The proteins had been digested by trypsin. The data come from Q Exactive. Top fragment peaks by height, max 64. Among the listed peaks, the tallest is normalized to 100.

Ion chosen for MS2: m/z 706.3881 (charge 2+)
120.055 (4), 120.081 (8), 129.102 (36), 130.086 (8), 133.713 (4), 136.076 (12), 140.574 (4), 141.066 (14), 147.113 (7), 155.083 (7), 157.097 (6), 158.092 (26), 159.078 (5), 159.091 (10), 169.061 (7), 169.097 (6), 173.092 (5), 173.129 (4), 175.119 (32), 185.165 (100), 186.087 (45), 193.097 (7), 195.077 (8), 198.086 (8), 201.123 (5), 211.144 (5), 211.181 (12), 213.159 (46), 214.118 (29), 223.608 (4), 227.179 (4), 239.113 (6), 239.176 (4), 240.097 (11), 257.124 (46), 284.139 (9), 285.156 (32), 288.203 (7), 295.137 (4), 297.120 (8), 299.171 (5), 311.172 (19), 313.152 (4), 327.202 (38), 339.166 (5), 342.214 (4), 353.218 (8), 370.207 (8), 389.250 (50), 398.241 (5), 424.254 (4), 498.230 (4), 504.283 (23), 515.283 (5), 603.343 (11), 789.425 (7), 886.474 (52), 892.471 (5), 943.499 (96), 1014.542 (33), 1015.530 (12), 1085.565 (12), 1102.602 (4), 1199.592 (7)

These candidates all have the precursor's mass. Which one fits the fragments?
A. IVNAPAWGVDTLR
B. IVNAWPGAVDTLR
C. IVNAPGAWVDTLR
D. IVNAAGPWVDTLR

D; IVNAAGPWVDTLR. b and y ions with a match: 10 for A, 10 for B, 11 for C and 13 for D.

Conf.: 99%
What each peak is: 185.165 is a2 | 943.499 is y8 | 886.474 is y7 | 389.250 is y3 | 257.124 is internal NAA | 213.159 is b2 | 186.087 is internal NA | 327.202 is b3 | 1014.542 is y9 | 175.119 is y1 | 285.156 is internal VNA | 214.118 is internal VN | 158.092 is y1-NH3 | 504.283 is y4 | 1085.565 is y10 | 603.343 is y5 | 159.091 is W immonium | 284.139 is internal PW | 155.083 is internal GP | 288.203 is y2 | 789.425 is y6 | 398.241 is b4